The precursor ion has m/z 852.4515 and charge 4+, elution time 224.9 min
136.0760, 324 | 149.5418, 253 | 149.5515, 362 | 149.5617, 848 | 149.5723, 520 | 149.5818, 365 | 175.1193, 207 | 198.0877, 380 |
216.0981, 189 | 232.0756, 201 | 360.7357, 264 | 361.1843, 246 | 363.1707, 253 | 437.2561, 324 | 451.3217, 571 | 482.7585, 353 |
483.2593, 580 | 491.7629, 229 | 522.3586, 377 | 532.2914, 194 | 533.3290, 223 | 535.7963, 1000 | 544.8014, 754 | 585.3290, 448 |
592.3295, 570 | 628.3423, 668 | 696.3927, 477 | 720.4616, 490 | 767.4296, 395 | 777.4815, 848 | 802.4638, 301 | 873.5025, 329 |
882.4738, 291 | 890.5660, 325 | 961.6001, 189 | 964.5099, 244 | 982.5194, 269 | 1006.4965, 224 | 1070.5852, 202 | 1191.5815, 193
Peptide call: (+304.21)-SAEPLANTVLASETEEEGNAQALGPTAK(+304.21), probable, 90%
Mods: a TMTpro tag on the N-terminus and a TMTpro tag on K28
Theoretical neutral mass: 3405.7761 Da
Matched intensity: 29%
Bond coverage: 9 of 27
Residues whose order the peaks leave open: S1-E3, P4-L5, N7-Q21, P25-T26
Annotated peaks: {"451.3217": "y1", "522.3586": "y2", "720.4616": "y4", "360.7357": "y4^2+", "777.4815": "y5", "890.5660": "y6", "961.6001": "y7", "592.3295": "b3", "802.4638": "b5", "873.5025": "b6", "1070.5852": "b8-18"}

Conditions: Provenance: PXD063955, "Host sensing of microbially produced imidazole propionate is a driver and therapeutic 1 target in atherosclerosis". This one is from Mus musculus. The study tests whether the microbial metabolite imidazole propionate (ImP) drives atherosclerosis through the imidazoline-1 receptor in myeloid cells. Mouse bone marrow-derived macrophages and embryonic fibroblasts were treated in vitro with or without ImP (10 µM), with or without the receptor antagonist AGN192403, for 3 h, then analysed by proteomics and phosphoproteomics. The digest was prepared with trypsin. Instrument and fragmentation method: Orbitrap Fusion, HCD.